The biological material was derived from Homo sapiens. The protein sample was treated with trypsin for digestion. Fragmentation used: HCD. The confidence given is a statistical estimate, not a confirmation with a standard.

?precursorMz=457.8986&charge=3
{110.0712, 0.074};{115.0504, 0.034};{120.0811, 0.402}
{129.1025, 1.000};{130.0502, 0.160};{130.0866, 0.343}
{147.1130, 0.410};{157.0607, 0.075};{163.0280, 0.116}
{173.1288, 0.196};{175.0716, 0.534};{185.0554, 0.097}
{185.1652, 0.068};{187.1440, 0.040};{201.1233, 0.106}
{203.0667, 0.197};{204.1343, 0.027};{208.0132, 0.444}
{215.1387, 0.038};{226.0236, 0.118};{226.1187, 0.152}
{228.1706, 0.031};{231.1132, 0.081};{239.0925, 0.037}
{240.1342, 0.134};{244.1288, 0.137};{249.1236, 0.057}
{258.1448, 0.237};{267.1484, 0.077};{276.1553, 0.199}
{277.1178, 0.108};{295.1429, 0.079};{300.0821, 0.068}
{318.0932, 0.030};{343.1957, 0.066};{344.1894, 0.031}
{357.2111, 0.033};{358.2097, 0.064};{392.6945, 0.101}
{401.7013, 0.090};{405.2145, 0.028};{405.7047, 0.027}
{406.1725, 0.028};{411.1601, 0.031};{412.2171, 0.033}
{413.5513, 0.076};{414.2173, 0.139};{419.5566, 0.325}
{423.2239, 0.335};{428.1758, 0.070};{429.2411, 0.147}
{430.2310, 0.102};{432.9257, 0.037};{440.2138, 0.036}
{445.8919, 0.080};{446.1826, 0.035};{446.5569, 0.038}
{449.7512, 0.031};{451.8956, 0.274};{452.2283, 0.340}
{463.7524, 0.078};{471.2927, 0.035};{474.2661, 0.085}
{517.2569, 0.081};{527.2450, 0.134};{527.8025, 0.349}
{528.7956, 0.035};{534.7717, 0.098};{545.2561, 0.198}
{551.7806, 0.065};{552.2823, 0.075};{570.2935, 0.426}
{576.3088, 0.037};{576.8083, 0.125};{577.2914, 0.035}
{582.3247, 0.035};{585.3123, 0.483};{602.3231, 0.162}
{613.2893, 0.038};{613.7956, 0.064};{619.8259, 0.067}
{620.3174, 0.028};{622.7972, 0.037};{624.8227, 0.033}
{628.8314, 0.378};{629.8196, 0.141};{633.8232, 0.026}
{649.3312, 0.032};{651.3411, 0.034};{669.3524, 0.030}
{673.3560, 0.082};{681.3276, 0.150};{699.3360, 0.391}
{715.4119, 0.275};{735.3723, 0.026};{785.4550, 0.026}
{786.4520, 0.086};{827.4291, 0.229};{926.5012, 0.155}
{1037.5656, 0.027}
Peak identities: 147.1130 (y1) | 276.1553 (y2) | 423.2239 (y3) | 570.2935 (y4) | 699.3360 (y5) | 827.4291 (y6) | 414.2173 (y6^2) | 926.5012 (y7) | 463.7524 (y7^2) | 527.8025 (y8^2) | 585.3123 (y9^2) | 628.8314 (y10^2) | 419.5566 (y10^3) | 203.0667 (b2) | 318.0932 (b3) | 446.1826 (b4) | 545.2561 (b5) | 673.3560 (b6) | 401.7013 (b7^2) | 613.2893 (b10^2) | 129.1025 (y1-H2O) | 130.0866 (y1-NH3) | 258.1448 (y2-H2O) | 405.2145 (y3-H2O) | 552.2823 (y4-H2O) | 681.3276 (y5-H2O) | 405.7047 (y6-NH3^2) | 1037.5656 (y8-NH3) | 576.3088 (y9-H2O^2) | 576.8083 (y9-NH3^2) | 619.8259 (y10-H2O^2) | 620.3174 (y10-NH3^2) | 185.0554 (b2-H2O) | 300.0821 (b3-H2O) | 428.1758 (b4-H2O) | 527.2450 (b5-H2O) | 392.6945 (b7-H2O^2) | 175.0716 (a2) | 451.8956 (parent-H2O^3) | 452.2283 (parent-NH3^3) | 228.1706 (internal KV) | 244.1288 (internal DK) | 249.1236 (internal EF-CO) | 267.1484 (internal FF-CO) | 277.1178 (internal EF) | 295.1429 (internal FF) | 343.1957 (internal DKV) | 357.2111 (internal VKE) | 430.2310 (internal SDKV) | 471.2927 (internal DKVK) | 120.0811 (imm. F)
Peptide call: DSDKVKEFFEK
Estimated confidence: 99%
Modified residues: none
Calculated mass: 1370.6718 Da
Matched intensity: 71%
Species: Homo sapiens
Neutral mass: 1370.674 Da
Order not fixed by the main ion series: none